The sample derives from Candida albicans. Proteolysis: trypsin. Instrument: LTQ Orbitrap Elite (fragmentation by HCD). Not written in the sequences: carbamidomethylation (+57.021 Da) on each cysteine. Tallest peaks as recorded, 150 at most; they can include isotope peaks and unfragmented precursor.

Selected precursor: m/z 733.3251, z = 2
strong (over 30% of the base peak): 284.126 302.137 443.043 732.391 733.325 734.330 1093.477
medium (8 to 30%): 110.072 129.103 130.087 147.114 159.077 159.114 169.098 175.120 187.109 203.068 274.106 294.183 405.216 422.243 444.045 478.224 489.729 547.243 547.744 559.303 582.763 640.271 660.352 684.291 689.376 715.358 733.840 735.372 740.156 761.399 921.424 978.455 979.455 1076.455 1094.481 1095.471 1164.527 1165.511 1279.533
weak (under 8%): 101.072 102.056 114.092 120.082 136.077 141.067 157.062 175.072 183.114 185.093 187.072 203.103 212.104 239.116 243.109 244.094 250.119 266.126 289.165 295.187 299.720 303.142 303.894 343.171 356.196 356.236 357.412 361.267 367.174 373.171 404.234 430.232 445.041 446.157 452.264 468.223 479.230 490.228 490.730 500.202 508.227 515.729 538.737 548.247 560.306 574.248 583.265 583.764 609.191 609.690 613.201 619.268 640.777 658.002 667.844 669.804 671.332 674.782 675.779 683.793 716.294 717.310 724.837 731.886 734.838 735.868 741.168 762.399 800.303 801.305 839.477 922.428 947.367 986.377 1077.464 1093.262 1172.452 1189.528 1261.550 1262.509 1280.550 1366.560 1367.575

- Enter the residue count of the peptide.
  Peptide length = 13 residues.

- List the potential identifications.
  1) VSDAN[Deamidated]GCTTHQFK [0.99]

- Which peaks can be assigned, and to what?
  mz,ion
101.072,imm. Q
110.072,imm. H
120.082,imm. F
129.103,y1-H2O
130.087,y1-NH3
147.114,y1
159.077,DA-CO internal
159.114,a2
169.098,b2-H2O
175.072,SD-CO internal
185.093,TT-H2O internal
187.072,DA internal
187.109,b2
203.068,SD internal
203.103,TT internal
239.116,TH internal
244.094,AN[Deamidated]G internal
266.126,HQ internal
274.106,SDA internal
284.126,b3-H2O
294.183,y2
295.187,y2 isotope
302.137,b3
303.142,b3 isotope
367.174,THQ internal
373.171,b4
404.234,y3-H2O
405.216,y3-NH3
422.243,y3
468.223,TTHQ internal
489.729,y8(2+)
490.228,y8(2+) isotope
490.730,y8(2+) 2nd isotope
538.737,y9-NH3(2+)
547.243,y9(2+)
547.744,y9(2+) isotope
548.247,y9(2+) 2nd isotope
559.303,y4
560.306,y4 isotope
574.248,y10-NH3(2+)
582.763,y10(2+)
583.265,y10(2+) isotope
583.764,y10(2+) 2nd isotope
640.271,y11(2+)
640.777,y11(2+) isotope
660.352,y5
674.782,y12-H2O(2+)
683.793,y12(2+)
684.291,y12(2+) isotope
733.325,p(2+)
761.399,y6
762.399,y6 isotope
921.424,y7
922.428,y7 isotope
978.455,y8
979.455,y8 isotope
1076.455,y9-NH3
1077.464,y9-NH3 isotope
1093.477,y9
1094.481,y9 isotope
1164.527,y10
1261.550,y11-H2O
1262.509,y11-NH3
1279.533,y11
1366.560,y12
1367.575,y12 isotope

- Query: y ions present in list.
  y1, y2, y3, y4, y5, y6, y7, y8, y9, y10, y11 and y12.

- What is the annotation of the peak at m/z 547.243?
  At m/z 547.243: y9(2+), corresponding to the last 9 residues (NGCTTHQFK), charge 2+.

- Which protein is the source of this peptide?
  Pom152p (POM152, A0A1D8PG44), residues 1048 to 1060.

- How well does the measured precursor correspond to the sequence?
  The m/z should be 733.3224 in theory, so the error is +3.6 ppm.